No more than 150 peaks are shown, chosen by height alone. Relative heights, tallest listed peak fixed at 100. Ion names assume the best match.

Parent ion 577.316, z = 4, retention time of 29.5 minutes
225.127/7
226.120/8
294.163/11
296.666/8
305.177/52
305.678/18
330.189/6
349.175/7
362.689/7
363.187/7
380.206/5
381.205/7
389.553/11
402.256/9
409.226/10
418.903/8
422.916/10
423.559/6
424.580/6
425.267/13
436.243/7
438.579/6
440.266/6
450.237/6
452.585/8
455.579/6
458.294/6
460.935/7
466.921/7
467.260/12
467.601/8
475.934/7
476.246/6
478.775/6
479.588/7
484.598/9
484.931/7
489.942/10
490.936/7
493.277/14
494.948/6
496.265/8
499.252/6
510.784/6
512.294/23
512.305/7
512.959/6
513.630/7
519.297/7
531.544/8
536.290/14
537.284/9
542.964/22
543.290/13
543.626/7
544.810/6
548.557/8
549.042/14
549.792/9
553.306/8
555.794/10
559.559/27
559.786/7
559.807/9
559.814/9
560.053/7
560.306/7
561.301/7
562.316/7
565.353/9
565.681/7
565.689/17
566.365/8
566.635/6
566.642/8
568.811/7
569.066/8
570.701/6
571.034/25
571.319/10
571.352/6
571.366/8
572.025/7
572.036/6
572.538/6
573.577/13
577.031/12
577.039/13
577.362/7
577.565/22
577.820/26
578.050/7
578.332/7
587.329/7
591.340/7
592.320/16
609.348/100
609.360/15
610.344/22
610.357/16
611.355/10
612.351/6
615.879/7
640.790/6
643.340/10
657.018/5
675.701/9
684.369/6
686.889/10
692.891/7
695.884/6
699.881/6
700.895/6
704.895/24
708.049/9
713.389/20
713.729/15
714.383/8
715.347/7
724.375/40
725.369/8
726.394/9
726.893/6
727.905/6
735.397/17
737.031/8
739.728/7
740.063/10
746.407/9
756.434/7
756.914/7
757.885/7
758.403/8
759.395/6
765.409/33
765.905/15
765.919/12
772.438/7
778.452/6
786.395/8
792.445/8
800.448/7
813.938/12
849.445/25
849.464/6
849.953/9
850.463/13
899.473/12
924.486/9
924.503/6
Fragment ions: b_5-18(2+) 226.120, y_5-17(2+) 296.666, y_5(2+) 305.177, y_5(2+)+i 305.678, y_6(2+) 362.689, b_11(3+) 381.205, b_12(3+) 418.903, y_3 425.267, b_9(2+) 450.237, y_4 512.294, y_20(4+) 559.559, y_20(4+)+i 559.807, y_20(4+)+i 559.814, y_20(4+)+2i 560.053, y_20(4+)+3i 560.306, b_11-18(2+) 562.316, b_16(3+) 566.642, b_11(2+) 571.319, y_5-18 591.340, y_5-17 592.320, y_5 609.348, y_5+i 610.357, y_5+2i 611.355, y_18(3+) 684.369, y_12-17(2+) 695.884, y_19(3+) 713.389, y_19(3+)+i 713.729, y_6 724.375, b_14-18(2+) 726.394, b_14-18(2+)+i 726.893, b_14(2+) 735.397, b_8 786.395, b_16(2+) 849.445, b_16(2+)+i 849.953, b_9 899.473, y_8 924.486
ID: APSGRMSVLKNLQSLDPSHRI (very strong, 99%)
Modified residues: none | Molecular formula: C98H168N32O30S | Share of listed intensity explained: 35% | Bonds covered: 13 of 20 | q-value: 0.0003 | Source protein: Cholecystokinin (Cck, P09240) | Location: 72-92 | Species: Mus musculus | Order not fixed by the main ion series: G4-V8, K10-N11, H19-I21

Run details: The sample derives from Mus musculus. Sample conditions: material: hippocampus; extract: endogenous peptide extract. These are peptides measured without any protease digest. These spectra were measured on timsTOF HT.